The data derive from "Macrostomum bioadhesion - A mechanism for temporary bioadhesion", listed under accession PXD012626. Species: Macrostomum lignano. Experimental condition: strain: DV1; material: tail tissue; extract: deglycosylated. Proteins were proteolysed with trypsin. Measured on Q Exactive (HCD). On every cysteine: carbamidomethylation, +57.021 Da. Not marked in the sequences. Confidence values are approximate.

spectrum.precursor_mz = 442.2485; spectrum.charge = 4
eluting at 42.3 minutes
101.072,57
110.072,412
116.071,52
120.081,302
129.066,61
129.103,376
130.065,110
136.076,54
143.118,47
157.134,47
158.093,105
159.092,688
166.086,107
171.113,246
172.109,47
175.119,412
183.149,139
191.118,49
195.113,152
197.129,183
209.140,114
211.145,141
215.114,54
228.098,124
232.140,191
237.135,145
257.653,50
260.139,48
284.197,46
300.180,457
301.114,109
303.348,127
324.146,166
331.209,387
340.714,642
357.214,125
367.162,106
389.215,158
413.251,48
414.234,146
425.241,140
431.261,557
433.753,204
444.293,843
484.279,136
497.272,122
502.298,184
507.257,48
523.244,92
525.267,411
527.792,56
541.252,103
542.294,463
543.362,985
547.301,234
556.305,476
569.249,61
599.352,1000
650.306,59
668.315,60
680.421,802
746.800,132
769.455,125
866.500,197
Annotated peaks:
175.119,y1
232.140,y2
331.209,y3
444.293,y4
543.362,y5
680.421,y6
340.714,y6 2+
866.500,y7
433.753,y7 2+
484.279,y8 2+
527.792,y9 2+
556.305,y10 2+
357.214,b3
414.234,b4
542.294,b5
158.093,y1-NH3
215.114,y2-NH3
425.241,y7-NH3 2+
547.301,y10-H2O 2+
525.267,b5-NH3
143.118,internal LG-CO
171.113,internal LG
209.140,internal HV-CO
237.135,internal HV
301.114,internal DGQ
324.146,internal WH
101.072,imm(Q)
110.072,imm(H)
159.092,imm(W)
Match: KLDGQLGSTWHVIVGR
Match probability: 99%
Other possibilities: nothing close
PTMs: none; Formula: C79H128N24O22; Theoretical neutral mass: 1764.9635 Da; Bonds covered: 13 of 15; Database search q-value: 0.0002; Precursor neutral mass: 1764.965 Da; Residues whose order the peaks leave open: K1-D3